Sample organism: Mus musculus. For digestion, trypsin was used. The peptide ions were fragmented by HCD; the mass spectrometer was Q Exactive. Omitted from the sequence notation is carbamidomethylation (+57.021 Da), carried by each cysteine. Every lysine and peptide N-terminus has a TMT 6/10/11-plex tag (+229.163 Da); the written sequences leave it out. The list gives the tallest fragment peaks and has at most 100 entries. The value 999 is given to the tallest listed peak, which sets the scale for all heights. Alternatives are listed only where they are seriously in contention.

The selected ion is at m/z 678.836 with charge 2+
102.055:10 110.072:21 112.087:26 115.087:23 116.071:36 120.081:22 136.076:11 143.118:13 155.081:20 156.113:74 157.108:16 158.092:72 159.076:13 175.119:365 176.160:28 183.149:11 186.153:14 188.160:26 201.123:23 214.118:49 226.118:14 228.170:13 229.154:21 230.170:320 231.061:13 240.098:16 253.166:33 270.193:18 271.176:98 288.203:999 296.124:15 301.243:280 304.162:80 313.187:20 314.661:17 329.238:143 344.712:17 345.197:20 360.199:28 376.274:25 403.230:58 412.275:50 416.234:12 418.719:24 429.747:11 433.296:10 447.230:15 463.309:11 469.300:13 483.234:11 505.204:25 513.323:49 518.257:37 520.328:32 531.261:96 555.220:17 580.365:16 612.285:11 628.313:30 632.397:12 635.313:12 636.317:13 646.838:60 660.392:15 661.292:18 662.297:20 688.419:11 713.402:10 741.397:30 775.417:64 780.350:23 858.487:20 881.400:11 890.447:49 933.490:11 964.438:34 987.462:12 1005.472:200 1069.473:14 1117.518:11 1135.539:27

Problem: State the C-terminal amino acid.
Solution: Arginine, R.

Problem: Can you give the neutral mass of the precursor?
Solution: 1355.657 Da, the result of (m/z minus 1.00728) times 2.

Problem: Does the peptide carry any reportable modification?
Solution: Yes, it is modified: oxidation on M2.

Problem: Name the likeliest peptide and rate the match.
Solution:
1. VM[+15.9949]TFDDDIR [99%]

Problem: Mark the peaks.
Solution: 112.087 immonium R-NH3, 120.081 immonium F, 157.108 y1-H2O, 158.092 y1-NH3, 175.119 y1, 230.170 whole tag, 231.061 int. DD, 270.193 y2-H2O, 271.176 y2-NH3, 288.203 y2, 301.243 a1, 329.238 b1, 403.230 y3, 412.275 b2-CH4SO, 513.323 b3-CH4SO, 518.257 y4, 646.838 parent-CH4SO(2+), 660.392 b4-CH4SO, 775.417 b5-CH4SO, 780.350 y6, 881.400 y7, 890.447 b6-CH4SO, 964.438 y8-CH4SO, 1005.472 b7-CH4SO, 1069.473 b7